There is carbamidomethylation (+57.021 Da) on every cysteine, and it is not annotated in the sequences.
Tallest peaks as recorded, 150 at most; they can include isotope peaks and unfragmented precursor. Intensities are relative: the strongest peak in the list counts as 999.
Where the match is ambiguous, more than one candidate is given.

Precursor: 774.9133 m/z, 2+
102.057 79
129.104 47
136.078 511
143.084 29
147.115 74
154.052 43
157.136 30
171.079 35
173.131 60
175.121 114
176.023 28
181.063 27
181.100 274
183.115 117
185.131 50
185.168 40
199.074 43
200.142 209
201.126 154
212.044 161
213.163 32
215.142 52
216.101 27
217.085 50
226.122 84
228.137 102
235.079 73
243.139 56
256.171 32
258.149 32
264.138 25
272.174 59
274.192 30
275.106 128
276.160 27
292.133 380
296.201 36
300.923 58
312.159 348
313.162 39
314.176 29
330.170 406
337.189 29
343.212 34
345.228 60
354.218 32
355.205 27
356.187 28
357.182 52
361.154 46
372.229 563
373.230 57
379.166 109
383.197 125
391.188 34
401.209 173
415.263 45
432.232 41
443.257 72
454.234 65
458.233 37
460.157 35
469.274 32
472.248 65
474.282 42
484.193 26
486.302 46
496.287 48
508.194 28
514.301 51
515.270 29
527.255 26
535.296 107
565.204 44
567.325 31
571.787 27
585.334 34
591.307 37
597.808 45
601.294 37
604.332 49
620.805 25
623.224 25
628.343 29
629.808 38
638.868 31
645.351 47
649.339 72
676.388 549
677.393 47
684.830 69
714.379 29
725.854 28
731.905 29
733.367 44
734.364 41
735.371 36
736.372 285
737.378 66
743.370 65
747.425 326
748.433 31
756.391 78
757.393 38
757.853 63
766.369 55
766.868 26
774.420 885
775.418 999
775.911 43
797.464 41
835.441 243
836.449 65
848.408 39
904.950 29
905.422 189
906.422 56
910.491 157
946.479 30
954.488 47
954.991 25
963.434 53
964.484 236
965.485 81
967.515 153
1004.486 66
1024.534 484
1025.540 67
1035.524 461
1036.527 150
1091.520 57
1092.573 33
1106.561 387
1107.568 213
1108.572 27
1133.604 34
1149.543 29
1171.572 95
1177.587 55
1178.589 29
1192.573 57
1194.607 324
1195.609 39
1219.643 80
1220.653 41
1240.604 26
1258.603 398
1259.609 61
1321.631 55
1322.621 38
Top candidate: LSELAAEVSNYPQK
P(correct): 0.99
Elemental formula: C68H109N17O24
Theoretical neutral mass: 1547.7831 Da
Mass error: +18.7 ppm
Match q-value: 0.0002
Protein match: Phosphoglucosamine mutase (glmM, A0AAW9JVI3)
Residues: 362-375
Assigned peaks:
  147.115 y1
  372.229 y3
  535.296 y4
  649.339 y5
  736.372 y6
  835.441 y7
  964.484 y8
  1035.524 y9
  1106.561 y10
  1219.643 y11
  201.126 b2
  330.170 b3
  443.257 b4
  585.334 b6
  714.379 b7
  1177.587 b11
  129.104 y1-H2O
  258.149 y2-NH3
  354.218 y3-H2O
  355.205 y3-NH3
  946.479 y8-H2O
  183.115 b2-H2O
  312.159 b3-H2O
  496.287 b5-H2O
  567.325 b6-H2O
  173.131 a2
  415.263 a4
  256.171 internal LAA
  314.176 internal ELA
  401.209 internal SELA
  102.057 Imm-E
  136.078 Imm-Y
  313.162 b3-H2O 13C
  373.230 y3 13C
  737.378 y6 13C
  836.449 y7 13C
  965.485 y8 13C
  1036.527 y9 13C
  1107.568 y10 13C
  1108.572 y10 13C2
  1178.589 b11 13C
  1220.653 y11 13C
Apparently also in the isolation window: YQSM(ox)GGYAPSFAVR (2+), giving y1 175.121, y2 274.192, b2 292.133, y3 345.228, b3 379.166, y6 676.388, y7 747.425, y8 910.491, y9 967.515, y10 1024.534, y11 1171.572, y12 1258.603

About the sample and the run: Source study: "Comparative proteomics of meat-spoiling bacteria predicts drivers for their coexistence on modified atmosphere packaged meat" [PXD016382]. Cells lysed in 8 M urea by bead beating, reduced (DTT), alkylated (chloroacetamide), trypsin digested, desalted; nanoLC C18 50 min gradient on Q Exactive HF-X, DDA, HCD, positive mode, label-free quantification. Experimental condition: material: bacterial cells; medium: meat simulation medium; time: exponential growth phase. Cleavage enzyme: trypsin. Recorded with HCD fragmentation (instrument: Q Exactive HF-X).